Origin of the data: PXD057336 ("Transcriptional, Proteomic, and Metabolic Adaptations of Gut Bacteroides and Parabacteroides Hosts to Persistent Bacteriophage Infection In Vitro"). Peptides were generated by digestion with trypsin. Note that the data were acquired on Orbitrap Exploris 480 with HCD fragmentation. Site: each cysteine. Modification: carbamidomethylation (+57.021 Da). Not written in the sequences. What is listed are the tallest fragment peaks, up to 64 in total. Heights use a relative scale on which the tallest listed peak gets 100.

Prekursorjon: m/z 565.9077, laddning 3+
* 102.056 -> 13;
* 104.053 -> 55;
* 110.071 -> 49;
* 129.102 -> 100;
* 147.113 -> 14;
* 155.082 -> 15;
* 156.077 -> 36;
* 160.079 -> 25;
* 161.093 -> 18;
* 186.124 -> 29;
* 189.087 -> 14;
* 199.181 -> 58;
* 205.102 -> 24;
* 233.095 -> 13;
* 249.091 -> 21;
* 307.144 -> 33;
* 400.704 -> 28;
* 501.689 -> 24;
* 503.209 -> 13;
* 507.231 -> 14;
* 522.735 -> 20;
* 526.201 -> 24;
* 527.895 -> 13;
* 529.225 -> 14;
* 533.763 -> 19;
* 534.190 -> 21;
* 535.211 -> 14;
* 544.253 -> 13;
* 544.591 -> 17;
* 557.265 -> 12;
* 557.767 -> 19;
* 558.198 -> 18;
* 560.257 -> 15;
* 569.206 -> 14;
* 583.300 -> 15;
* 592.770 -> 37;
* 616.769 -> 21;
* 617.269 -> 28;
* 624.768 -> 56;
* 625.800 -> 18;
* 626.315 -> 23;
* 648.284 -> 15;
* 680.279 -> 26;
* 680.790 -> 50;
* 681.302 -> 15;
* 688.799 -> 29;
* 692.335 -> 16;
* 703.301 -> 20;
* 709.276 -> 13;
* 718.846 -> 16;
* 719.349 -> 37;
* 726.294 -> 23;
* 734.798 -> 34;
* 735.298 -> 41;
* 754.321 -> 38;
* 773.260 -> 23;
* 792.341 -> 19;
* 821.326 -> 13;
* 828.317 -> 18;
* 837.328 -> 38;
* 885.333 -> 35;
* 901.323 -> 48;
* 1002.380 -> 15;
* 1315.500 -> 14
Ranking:
#1 TSMQGM(+15.99)EDEPERGGR: likely, 75%
#2 TSM(+15.99)QGMEDEPERGGR: unlikely, 10%
The peaks do not settle the modification site.
Protein: Epoxyqueuosine reductase QueH (queH, A0AB37ME38); Position in protein: 82-96; Species: Bacteroides intestinalis
Annotation, assuming the first:
y7++	400.704
y9++	522.735
y11++	624.768
y12++	688.799
y13++	754.321
b2+	189.087
y11-CH4SO++	592.770
y12-NH3++	680.279
a2+	161.093
immonium E	102.056
immonium M	104.053